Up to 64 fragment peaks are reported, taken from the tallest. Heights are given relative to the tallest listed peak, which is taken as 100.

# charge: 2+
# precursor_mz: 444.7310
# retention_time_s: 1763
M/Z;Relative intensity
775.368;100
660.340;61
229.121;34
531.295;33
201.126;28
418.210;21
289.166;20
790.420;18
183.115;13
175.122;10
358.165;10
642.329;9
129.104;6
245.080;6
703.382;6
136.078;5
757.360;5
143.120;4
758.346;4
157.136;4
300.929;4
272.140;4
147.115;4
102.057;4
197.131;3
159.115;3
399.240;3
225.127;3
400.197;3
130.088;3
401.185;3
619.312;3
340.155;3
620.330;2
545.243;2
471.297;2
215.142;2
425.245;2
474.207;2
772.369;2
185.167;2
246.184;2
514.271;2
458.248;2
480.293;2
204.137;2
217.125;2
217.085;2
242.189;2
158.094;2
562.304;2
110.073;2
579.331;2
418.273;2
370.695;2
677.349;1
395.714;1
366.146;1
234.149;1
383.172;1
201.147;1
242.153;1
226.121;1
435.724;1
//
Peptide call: IDELENR (confident)
Modifications: none; Calculated monoisotopic mass: 887.4349 Da; Mass error: +14.2 ppm; Matched intensity: 73%; From protein: Septation ring formation regulator EzrA (ezrA, A0AAW9JUH8); Taxon: Carnobacterium maltaromaticum; Precursor neutral mass: 887.447 Da
Interpreted peaks:
102.057,Imm-E
158.094,y1-NH3
175.122,y1
201.126,a2
217.085,internal DE-CO
229.121,b2
245.080,internal DE
272.140,y2-NH3
289.166,y2
340.155,b3-H2O
358.165,b3
400.197,y3-H2O
401.185,y3-NH3
418.210,y3
435.724,precursor-H2O(2+)
514.271,y4-NH3
531.295,y4
642.329,y5-H2O
660.340,y5
757.360,y6-H2O
758.346,y6-NH3
775.368,y6

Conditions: Sample details: material: bacterial cells; medium: meat simulation medium; time: exponential growth phase. Cleaved with trypsin. Spectra were acquired by HCD fragmentation; the instrument was Q Exactive HF-X.